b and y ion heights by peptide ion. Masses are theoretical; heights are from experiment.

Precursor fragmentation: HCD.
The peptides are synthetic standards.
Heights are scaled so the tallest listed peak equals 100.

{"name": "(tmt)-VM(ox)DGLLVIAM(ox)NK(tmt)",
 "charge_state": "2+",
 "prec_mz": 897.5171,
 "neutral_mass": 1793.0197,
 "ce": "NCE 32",
 "ions": [[329.239, 69, "b1"], [376.276, 47, "y1"], [476.274, 15, "b2"], [490.319, 43, "y2"], [591.301, 100, "b3"], [637.354, 18, "y3"], [648.322, 8, "b4"], [708.391, 41, "y4"], [733.401, 11, "y11++"], [761.406, 33, "b5"], [821.475, 42, "y5"], [874.491, 44, "b6"], [920.544, 28, "y6"], [973.559, 51, "b7"], [1033.628, 16, "y7"], [1086.643, 31, "b8"], [1146.712, 3, "y8"], [1157.680, 17, "b9"], [1203.733, 47, "y9"], [1304.716, 3, "b10"], [1318.760, 7, "y10"], [1418.758, 3, "b11"], [1465.796, 5, "y11"]]}

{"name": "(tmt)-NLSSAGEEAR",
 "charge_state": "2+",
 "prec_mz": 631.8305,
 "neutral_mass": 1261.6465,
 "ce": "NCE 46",
 "ions": [[175.119, 100, "y1"], [246.156, 98, "y2"], [344.213, 77, "b1"], [375.199, 23, "y3"], [457.297, 29, "b2"], [504.241, 3, "y4"], [544.329, 30, "b3"], [561.263, 6, "y5"], [631.361, 34, "b4"], [632.300, 9, "y6"], [702.398, 20, "b5"], [719.332, 12, "y7"], [759.420, 36, "b6"], [806.364, 17, "y8"], [888.462, 19, "b7"], [919.448, 11, "y9"]]}

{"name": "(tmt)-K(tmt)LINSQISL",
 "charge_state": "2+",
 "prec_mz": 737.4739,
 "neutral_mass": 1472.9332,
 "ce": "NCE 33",
 "ions": [[219.134, 6, "y2"], [332.218, 2, "y3"], [464.323, 6, "b4++"], [507.839, 10, "b5++"], [571.869, 100, "b6++"], [587.428, 3, "b1"], [628.411, 66, "b7++"], [671.927, 31, "b8++"], [700.512, 2, "b2"], [813.596, 2, "b3"], [927.639, 2, "b4"], [1014.671, 2, "b5"], [1142.730, 4, "b6"], [1255.814, 1, "b7"]]}

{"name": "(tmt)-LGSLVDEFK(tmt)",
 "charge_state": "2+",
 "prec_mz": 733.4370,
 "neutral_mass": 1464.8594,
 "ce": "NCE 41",
 "ions": [[343.254, 56, "b1"], [376.276, 100, "y1"], [400.276, 25, "b2"], [487.308, 66, "b3"], [523.344, 45, "y2"], [600.392, 54, "b4"], [652.387, 60, "y3"], [699.460, 30, "b5"], [767.414, 39, "y4"], [814.487, 89, "b6"], [866.482, 26, "y5"], [943.530, 29, "b7"], [979.566, 12, "y6"], [1090.598, 7, "b8"], [1123.620, 40, "y8"]]}

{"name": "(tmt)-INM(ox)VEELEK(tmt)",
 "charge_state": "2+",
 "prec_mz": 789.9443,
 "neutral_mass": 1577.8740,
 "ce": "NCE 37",
 "ions": [[343.254, 88, "b1"], [376.276, 100, "y1"], [457.297, 58, "b2"], [505.318, 43, "y2"], [604.333, 13, "b3"], [618.402, 48, "y3"], [703.401, 6, "b4"], [747.445, 41, "y4"], [832.444, 8, "b5"], [876.488, 56, "y5"], [961.486, 12, "b6"], [975.556, 32, "y6"], [1074.570, 5, "b7"], [1122.591, 4, "y7"], [1203.613, 7, "b8"], [1236.634, 6, "y8"]]}

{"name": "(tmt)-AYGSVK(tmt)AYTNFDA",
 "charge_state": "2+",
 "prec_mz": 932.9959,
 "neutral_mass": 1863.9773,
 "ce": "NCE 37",
 "ions": [[301.207, 95, "b1"], [464.271, 31, "b2"], [521.292, 16, "b3"], [532.829, 59, "b6++"], [568.347, 66, "b7++"], [608.324, 35, "b4"], [649.879, 82, "b8++"], [700.403, 45, "b9++"], [707.393, 31, "b5"], [757.424, 97, "b10++"], [830.959, 28, "b11++"], [888.472, 100, "b12++"], [1064.651, 7, "b6"], [1135.688, 9, "b7"], [1158.599, 13, "y8"], [1401.721, 6, "y11"]]}

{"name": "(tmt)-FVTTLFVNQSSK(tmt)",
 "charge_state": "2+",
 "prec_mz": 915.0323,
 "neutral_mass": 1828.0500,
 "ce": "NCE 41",
 "ions": [[376.276, 25, "y1"], [377.239, 100, "b1"], [463.308, 24, "y2"], [476.307, 48, "b2"], [550.340, 29, "y3"], [577.355, 40, "b3"], [678.402, 67, "b4"], [791.486, 43, "b5"], [792.441, 30, "y5"], [891.510, 15, "y6"], [938.555, 29, "b6"], [1037.623, 8, "b7"], [1038.578, 14, "y7"], [1151.662, 10, "y8"], [1252.710, 3, "y9"], [1279.725, 1, "b9"], [1353.758, 4, "y10"], [1452.826, 3, "y11"], [1453.789, 1, "b11"]]}

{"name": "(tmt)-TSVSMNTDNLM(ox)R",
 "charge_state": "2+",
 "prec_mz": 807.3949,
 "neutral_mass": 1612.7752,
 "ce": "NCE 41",
 "ions": [[175.119, 43, "y1"], [331.218, 100, "b1"], [418.250, 36, "b2"], [517.318, 32, "b3"], [549.281, 3, "y4"], [604.350, 43, "b4"], [735.391, 22, "b5"], [849.434, 19, "b6"], [950.481, 4, "b7"], [1065.508, 23, "b8"], [1179.551, 12, "b9"], [1292.635, 2, "b10"]]}

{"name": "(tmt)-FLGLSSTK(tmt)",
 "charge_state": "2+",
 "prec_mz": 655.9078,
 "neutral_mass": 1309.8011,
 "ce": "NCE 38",
 "ions": [[376.276, 34, "y1"], [377.239, 100, "b1"], [477.323, 21, "y2"], [490.323, 42, "b2"], [547.344, 46, "b3"], [564.355, 28, "y3"], [651.387, 49, "y4"], [660.428, 31, "b4"], [747.460, 16, "b5"], [764.472, 15, "y5"], [821.493, 52, "y6"], [834.492, 7, "b6"], [934.577, 36, "y7"]]}

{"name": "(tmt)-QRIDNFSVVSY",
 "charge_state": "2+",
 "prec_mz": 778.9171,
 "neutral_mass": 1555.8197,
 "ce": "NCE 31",
 "ions": [[182.081, 12, "y1"], [269.113, 25, "y2"], [358.229, 1, "b1"], [368.182, 3, "y3"], [428.746, 5, "b5++"], [502.280, 8, "b6++"], [514.330, 2, "b2"], [545.796, 75, "b7++"], [595.330, 100, "b8++"], [644.864, 77, "b9++"], [688.380, 31, "b10++"], [742.441, 11, "b4"], [856.484, 2, "b5"], [1003.552, 2, "b6"], [1090.584, 10, "b7"], [1189.653, 17, "b8"], [1288.721, 8, "b9"], [1375.753, 1, "b10"]]}

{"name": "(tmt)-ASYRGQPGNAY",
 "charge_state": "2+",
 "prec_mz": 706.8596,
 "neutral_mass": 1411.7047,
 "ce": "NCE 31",
 "ions": [[182.081, 11, "y1"], [253.118, 9, "y2"], [301.207, 18, "b1"], [382.716, 6, "b5++"], [388.239, 8, "b2"], [446.746, 39, "b6++"], [495.272, 9, "b7++"], [521.235, 71, "y5"], [523.783, 16, "b8++"], [551.303, 11, "b3"], [580.804, 100, "b9++"], [616.323, 91, "b10++"], [764.425, 13, "b5"], [862.417, 5, "y8"], [892.484, 40, "b6"], [1025.480, 13, "y9"], [1046.558, 12, "b8"], [1112.512, 36, "y10"], [1160.601, 13, "b9"]]}